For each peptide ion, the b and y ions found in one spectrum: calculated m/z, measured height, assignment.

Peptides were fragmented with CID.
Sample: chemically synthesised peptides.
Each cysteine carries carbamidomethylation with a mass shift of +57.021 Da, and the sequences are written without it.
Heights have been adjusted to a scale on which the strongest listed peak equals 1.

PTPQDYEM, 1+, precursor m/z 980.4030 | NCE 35
424.219  0.03 (b4)
442.164  0.01 (y3)
539.246  0.09 (b5)
685.250  0.02 (y5)
702.309  0.09 (b6)
782.303  1.00 (y6)
831.352  0.16 (b7)
883.350  0.03 (y7)

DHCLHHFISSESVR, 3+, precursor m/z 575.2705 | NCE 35
175.119  0.05 (y1)
253.093  0.23 (b2)
332.137  0.02 (b5^2+)
361.219  0.13 (y3)
389.209  0.03 (y7^2+)
400.666  0.23 (b6^2+)
413.124  0.11 (b3)
462.743  0.05 (y8^2+)
474.201  0.52 (b7^2+)
490.262  0.08 (y4)
526.208  0.10 (b4)
530.743  0.29 (b8^2+)
531.272  0.66 (y9^2+)
577.294  0.02 (y5)
599.802  0.11 (y10^2+)
617.775  0.06 (b10^2+)
656.344  0.19 (y11^2+)
663.267  0.26 (b5)
664.326  0.95 (y6)
682.296  0.10 (b11^2+)
725.812  0.05 (b12^2+)
736.359  1.00 (y12^2+)
775.346  0.05 (b13^2+)
777.410  0.73 (y7)
800.326  0.13 (b6)
804.889  0.03 (y13^2+)
924.479  0.39 (y8)
947.394  0.02 (b7)
1061.537  0.05 (y9)

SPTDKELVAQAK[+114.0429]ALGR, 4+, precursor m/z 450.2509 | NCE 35
173.116  0.01 (y3^2+)
175.119  0.03 (y1)
185.092  0.15 (b2)
208.634  0.01 (y4^2+)
232.140  0.25 (y2)
243.817  0.01 (y6^3+)
286.140  0.02 (b3)
310.182  0.03 (y8^3+)
329.703  0.20 (y5^2+)
343.205  0.06 (y9^3+)
345.224  0.35 (y3)
365.222  0.13 (y6^2+)
386.198  0.14 (b7^2+)
401.167  0.03 (b4)
416.262  0.63 (y4)
423.914  0.08 (y11^3+)
429.251  0.70 (y7^2+)
435.732  0.55 (b8^2+)
461.581  0.21 (b12^3+)
464.770  0.61 (y8^2+)
466.612  0.04 (y12^3+)
471.251  0.07 (b9^2+)
485.260  0.08 (b13^3+)
504.955  0.10 (y13^3+)
514.304  0.47 (y9^2+)
522.954  0.09 (b14^3+)
529.262  0.08 (b5)
535.280  0.07 (b10^2+)
538.637  1.00 (y14^3+)
541.962  0.06 (b15^3+)
570.846  0.40 (y10^2+)
635.367  0.04 (y11^2+)
658.304  0.12 (b6)
691.867  0.03 (b12^2+)
699.415  0.02 (y12^2+)
727.386  0.02 (b13^2+)
729.437  0.08 (y6)
756.928  0.02 (y13^2+)
771.388  0.10 (b7)
812.439  0.01 (b15^2+)
870.457  0.05 (b8)
941.494  0.01 (b9)

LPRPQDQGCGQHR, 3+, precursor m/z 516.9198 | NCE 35
175.119  0.09 (y1)
211.144  0.02 (b2)
249.133  0.03 (y4^2+)
296.682  0.02 (b5^2+)
312.178  0.14 (y2)
329.148  0.34 (y5^2+)
354.195  0.16 (b6^2+)
357.659  0.13 (y6^2+)
367.245  0.08 (b3)
418.225  0.23 (b7^2+)
421.688  0.36 (y7^2+)
440.236  0.10 (y3)
446.735  0.23 (b8^2+)
464.298  0.05 (b4)
479.201  0.59 (y8^2+)
497.258  0.55 (y4)
526.751  0.05 (b9^2+)
543.231  0.02 (y9^2+)
555.261  0.03 (b10^2+)
592.357  0.27 (b5)
619.291  0.07 (b11^2+)
657.289  0.29 (y5)
669.808  0.19 (y11^2+)
687.820  0.12 (b12^2+)
707.383  0.78 (b6)
714.310  0.40 (y6)
718.334  1.00 (y12^2+)
835.442  0.09 (b7)
842.369  0.06 (y7)
892.464  0.13 (b8)
957.396  0.02 (y8)

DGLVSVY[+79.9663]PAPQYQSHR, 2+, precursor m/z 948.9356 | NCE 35
286.140  0.02 (b3)
312.178  0.02 (y2)
385.208  0.03 (b4)
399.210  0.03 (y3)
472.240  0.03 (b5)
527.268  0.04 (y4)
542.270  0.04 (y9^2+)
571.309  0.05 (b6)
663.785  0.10 (y10^2+)
690.332  0.08 (y5)
713.319  0.06 (y11^2+)
756.835  0.42 (y12^2+)
806.369  0.13 (y13^2+)
814.338  0.11 (b7)
818.390  0.04 (y6)
862.911  0.09 (y14^2+)
891.422  0.50 (y15^2+)
911.391  0.04 (b8)
915.443  0.36 (y7)
982.428  0.05 (b9)
986.480  0.03 (y8)
1083.533  1.00 (y9)
1207.539  0.03 (b11)
1326.563  0.46 (y10)
1370.603  0.03 (b12)
1425.631  0.05 (y11)
1498.661  0.02 (b13)
1512.663  0.10 (y12)
1722.752  0.03 (b15)

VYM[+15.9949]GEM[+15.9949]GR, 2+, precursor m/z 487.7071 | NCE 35
175.119  0.02 (y1)
232.140  0.04 (y2)
263.139  0.22 (b2)
356.641  0.35 (y6^2+)
379.176  0.17 (y3)
410.174  0.57 (b3)
438.173  0.46 (y7^2+)
467.196  0.03 (b4)
508.218  0.07 (y4)
565.240  0.74 (y5)
596.238  0.03 (b5)
712.275  1.00 (y6)
743.274  0.02 (b6)
875.339  0.02 (y7)

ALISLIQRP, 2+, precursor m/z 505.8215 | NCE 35
185.128  0.04 (b2)
272.172  0.15 (y2)
298.213  0.07 (b3)
357.219  0.01 (y6^2+)
385.245  0.03 (b4)
400.230  0.13 (y3)
413.761  0.17 (y7^2+)
448.290  1.00 (b8^2+)
470.303  0.09 (y8^2+)
498.329  0.13 (b5)
513.314  0.25 (y4)
611.413  0.12 (b6)
626.398  0.05 (y5)
713.430  0.18 (y6)
739.471  0.11 (b7)
826.515  0.07 (y7)
895.572  0.48 (b8)

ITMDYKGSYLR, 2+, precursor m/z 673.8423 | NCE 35
215.139  0.04 (b2)
288.203  0.03 (y2)
362.211  0.03 (y6^2+)
443.743  0.23 (y7^2+)
451.266  0.05 (y3)
461.206  0.23 (b4)
501.256  0.13 (y8^2+)
530.244  0.02 (b9^2+)
538.298  0.11 (y4)
566.776  0.88 (y9^2+)
586.786  0.06 (b10^2+)
595.320  0.86 (y5)
617.300  1.00 (y10^2+)
624.270  0.09 (b5)
723.415  0.43 (y6)
752.365  0.03 (b6)
809.386  0.03 (b7)
886.478  0.61 (y7)
896.418  0.02 (b8)
1001.505  0.32 (y8)
1059.482  0.02 (b9)
1132.546  0.29 (y9)
1172.566  0.08 (b10)
1233.593  0.03 (y10)